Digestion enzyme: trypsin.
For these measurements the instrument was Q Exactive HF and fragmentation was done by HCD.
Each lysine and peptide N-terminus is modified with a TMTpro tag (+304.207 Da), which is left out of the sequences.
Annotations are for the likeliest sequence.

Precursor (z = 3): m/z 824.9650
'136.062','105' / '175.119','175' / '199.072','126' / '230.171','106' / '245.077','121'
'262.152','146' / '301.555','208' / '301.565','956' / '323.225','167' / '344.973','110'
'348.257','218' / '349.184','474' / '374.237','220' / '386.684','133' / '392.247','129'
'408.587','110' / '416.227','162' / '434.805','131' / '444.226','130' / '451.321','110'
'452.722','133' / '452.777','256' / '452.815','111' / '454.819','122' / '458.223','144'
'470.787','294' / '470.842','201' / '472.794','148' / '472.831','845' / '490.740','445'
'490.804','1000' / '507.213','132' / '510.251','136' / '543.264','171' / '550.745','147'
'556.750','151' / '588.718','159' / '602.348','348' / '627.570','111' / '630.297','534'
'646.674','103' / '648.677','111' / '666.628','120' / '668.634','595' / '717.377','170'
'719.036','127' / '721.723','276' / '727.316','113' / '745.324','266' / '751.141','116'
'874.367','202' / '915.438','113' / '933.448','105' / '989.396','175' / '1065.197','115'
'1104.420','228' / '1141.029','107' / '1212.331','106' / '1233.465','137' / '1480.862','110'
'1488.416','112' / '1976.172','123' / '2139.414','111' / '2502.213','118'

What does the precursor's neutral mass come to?
The expression (m/z − 1.00728) × 3 evaluates to 2471.873 Da.

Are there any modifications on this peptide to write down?
Affirmative: phosphorylation on S1 and phosphorylation on S5.

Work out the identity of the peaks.
175.119: y1 +R, 262.152: y2 +S, 349.184: y3 +S, 543.264: y5 +GH, 630.297: y6 +S, 745.324: y7 +D, 874.367: y8 +E, 989.396: y9 +D, 1104.420: y10 +D, 1233.465: y11 +E, 727.316: y7-H2O, 602.348: b3-H3PO4, 717.377: b4-H3PO4

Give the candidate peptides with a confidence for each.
{"S[Phospho]LDDS[Phospho]EEEDDEDSGHSSR": 0.99}